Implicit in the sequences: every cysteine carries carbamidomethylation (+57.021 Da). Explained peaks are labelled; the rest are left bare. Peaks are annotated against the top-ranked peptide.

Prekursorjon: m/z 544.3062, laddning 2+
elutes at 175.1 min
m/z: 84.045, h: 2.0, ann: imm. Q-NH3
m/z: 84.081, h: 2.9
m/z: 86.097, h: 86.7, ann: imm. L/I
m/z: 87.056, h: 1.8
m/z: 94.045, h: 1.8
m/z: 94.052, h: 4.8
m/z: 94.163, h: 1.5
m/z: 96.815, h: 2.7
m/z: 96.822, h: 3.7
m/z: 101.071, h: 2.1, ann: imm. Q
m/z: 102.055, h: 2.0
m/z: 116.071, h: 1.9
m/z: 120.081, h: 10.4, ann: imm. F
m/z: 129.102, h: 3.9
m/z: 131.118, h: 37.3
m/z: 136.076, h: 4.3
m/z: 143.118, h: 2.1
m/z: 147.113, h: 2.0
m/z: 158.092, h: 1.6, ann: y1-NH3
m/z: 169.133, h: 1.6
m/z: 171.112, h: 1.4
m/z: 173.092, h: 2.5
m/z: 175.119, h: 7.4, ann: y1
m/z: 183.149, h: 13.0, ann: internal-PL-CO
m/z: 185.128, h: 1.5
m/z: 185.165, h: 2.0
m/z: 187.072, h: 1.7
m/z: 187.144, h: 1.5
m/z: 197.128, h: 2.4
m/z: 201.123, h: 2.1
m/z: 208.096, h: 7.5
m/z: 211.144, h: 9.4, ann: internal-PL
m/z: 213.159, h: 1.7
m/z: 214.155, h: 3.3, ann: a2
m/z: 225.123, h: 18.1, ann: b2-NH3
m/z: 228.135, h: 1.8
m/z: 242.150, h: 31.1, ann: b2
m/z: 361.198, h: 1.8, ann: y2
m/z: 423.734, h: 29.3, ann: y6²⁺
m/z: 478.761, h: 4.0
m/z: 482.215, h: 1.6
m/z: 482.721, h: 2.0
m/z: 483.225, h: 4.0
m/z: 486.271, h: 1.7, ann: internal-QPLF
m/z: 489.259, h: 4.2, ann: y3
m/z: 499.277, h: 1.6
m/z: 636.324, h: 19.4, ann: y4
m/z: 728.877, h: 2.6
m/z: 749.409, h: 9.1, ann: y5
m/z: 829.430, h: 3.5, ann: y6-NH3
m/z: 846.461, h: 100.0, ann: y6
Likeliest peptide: LQPLFQWR
Estimated confidence: 99%
Modified residues: none | Formula: C53H78N14O11 | Precursor error: +0.4 ppm | Matched intensity: 75% | Bond coverage: 6 of 7 | Order not fixed by the main ion series: L1-Q2

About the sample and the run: Sample details: organism: Synechococcus; treatment: uninfected. Proteolysis was carried out with trypsin. The measurements used Q Exactive as the mass spectrometer and HCD for fragmentation.